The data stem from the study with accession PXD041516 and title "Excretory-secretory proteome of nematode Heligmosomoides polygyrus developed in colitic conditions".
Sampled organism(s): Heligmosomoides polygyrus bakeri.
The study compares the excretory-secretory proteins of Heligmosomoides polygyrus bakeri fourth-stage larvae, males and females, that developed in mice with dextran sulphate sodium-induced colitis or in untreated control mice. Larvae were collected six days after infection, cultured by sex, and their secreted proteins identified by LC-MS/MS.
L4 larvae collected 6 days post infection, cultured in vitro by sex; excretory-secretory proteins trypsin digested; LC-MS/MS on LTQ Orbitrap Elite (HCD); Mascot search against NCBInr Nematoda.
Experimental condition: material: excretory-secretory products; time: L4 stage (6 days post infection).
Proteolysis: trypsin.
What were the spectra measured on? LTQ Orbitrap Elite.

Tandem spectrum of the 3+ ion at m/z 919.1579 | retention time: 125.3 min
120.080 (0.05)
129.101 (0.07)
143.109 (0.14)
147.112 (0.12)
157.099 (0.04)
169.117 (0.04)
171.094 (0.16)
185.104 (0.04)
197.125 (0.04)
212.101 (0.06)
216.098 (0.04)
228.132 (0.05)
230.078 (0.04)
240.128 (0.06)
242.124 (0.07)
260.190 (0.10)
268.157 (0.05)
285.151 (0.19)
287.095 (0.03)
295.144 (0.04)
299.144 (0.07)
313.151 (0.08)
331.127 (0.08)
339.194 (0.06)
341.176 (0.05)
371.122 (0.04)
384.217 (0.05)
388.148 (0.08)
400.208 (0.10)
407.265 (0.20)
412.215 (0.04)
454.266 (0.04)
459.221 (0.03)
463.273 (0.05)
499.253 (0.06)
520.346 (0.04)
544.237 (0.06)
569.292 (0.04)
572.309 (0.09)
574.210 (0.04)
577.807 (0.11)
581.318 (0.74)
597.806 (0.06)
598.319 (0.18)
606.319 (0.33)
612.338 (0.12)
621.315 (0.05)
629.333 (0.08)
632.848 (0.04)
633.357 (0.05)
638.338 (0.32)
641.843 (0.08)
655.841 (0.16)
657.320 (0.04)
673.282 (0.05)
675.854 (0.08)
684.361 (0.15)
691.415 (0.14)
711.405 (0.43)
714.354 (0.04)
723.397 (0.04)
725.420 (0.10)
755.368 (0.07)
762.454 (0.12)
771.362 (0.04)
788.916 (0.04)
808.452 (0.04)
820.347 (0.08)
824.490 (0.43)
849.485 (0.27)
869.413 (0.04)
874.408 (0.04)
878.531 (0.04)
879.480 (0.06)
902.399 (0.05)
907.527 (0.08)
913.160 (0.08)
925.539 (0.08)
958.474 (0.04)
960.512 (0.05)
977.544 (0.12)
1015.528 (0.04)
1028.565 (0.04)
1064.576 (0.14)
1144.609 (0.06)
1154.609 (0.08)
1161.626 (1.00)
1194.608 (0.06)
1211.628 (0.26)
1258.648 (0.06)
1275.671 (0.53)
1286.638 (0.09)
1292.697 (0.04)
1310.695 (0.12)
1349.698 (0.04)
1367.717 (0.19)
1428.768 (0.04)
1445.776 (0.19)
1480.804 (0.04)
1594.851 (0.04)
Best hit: VPAATSAIITNDGVGINPSQSAGNIFLK, 0.80; or PVAATSAIITNDGVGINPSQSAGNIFLK, 0.15
Two adjacent residues could be the other way round.
Precursor neutral mass: 2754.452 Da
Fragment ions (first sequence): y1 147.11, y3 407.27, y4 520.35, y6 691.42, y7 762.45, y8 849.49, y9 977.54, y10 1064.58, y11 1161.63, y11++ 581.32, y12 1275.67, y12++ 638.34, y14 1445.78, y14++ 723.40, b7 598.32, b8 711.41, b9 824.49, b10 925.54, b12 1154.61, b13 1211.63, b14 1310.70, b15 1367.72, b16 1480.80, b17 1594.85, y1-H2O 129.10, y9-NH3 960.51, y11-NH3 1144.61, y11-H2O++ 572.31, y12-NH3 1258.65, y12-H2O++ 629.33, b10-H2O 907.53, b13-NH3 1194.61, b14-H2O 1292.70, b15-H2O 1349.70, precursor-H2O+++ 913.16, internal GV 157.10, internal TN 216.10, internal ND 230.08, internal PSQ 313.15, internal TND 331.13, internal TNDG 388.15, internal PAATSA 499.25, Imm-F 120.08